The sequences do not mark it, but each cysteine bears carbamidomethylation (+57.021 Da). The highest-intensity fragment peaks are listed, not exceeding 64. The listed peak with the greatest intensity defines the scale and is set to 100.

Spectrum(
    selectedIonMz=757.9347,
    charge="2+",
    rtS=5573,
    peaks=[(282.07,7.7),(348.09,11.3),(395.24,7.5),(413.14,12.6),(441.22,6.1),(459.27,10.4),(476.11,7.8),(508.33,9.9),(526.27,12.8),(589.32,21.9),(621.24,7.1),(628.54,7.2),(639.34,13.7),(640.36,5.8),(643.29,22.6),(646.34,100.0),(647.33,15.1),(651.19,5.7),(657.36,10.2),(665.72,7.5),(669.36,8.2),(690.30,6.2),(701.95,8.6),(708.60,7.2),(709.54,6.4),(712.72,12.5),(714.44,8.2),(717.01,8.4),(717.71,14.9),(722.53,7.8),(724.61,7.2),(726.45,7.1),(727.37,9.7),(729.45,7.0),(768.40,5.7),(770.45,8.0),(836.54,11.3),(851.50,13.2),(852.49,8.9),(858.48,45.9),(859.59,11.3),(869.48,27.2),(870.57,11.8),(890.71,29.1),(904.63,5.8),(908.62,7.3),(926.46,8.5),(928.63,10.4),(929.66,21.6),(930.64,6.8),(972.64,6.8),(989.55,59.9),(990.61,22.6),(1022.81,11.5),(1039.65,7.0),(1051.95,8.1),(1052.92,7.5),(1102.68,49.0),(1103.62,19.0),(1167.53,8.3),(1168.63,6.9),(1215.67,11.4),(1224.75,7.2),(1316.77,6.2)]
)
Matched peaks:
348.09 y4
476.11 y5
589.32 y6
646.34 y7
858.48 y9
989.55 y10
1102.68 y11
1215.67 y12
1316.77 y13
413.14 b4
526.27 b5
657.36 b6
770.45 b7
869.48 b8
926.46 b9
1039.65 b10
1167.53 b11
1224.75 b12
459.27 y5-NH3
727.37 y8-H2O
972.64 y10-NH3
282.07 b3-H2O
395.24 b4-H2O
508.33 b5-H2O
639.34 b6-H2O
851.50 b8-H2O
908.62 b9-H2O
640.36 b6-H2O M+1
647.33 y7 M+1
852.49 b8-H2O M+1
859.59 y9 M+1
870.57 b8 M+1
990.61 y10 M+1
1103.62 y11 M+1
1168.63 b11 M+1
Top hit: TPTIIMLVGLQGSGK
Probability: 99%
PTMs: none
Formula: C67H119N17O20S
Calculated mass: 1513.8538 Da
Share of listed intensity explained: 68%
Protein: Signal recognition particle protein (ffh, Q601Z1)
Species: Mesomycoplasma hyopneumoniae
Measured neutral mass: 1513.855 Da

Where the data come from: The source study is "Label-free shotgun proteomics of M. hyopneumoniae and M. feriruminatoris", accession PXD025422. Species in the dataset: Mesomycoplasma hyopneumoniae 232 and Mycoplasma feriruminatoris. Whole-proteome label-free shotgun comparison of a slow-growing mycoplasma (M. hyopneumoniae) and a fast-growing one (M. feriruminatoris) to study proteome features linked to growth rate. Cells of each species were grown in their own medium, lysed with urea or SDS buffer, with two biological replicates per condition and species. Washed cell pellets lysed in urea or SDS (FASP) buffer, reduced, alkylated, digested with Lys-C then trypsin, C18 desalted; nanoLC C18 120 min gradient on LTQ-Orbitrap Velos Pro, positive DDA top-20 CID. Sample details: strain: 232; material: cells; medium: Hayflick medium without glucose with 0.5% sodium pyruvate; time: 48 h growth. Enzyme used for proteolysis: trypsin. Instrument used: LTQ Orbitrap Velos. Fragmentation used: CID. Fragment tolerance: 0.5 m/z.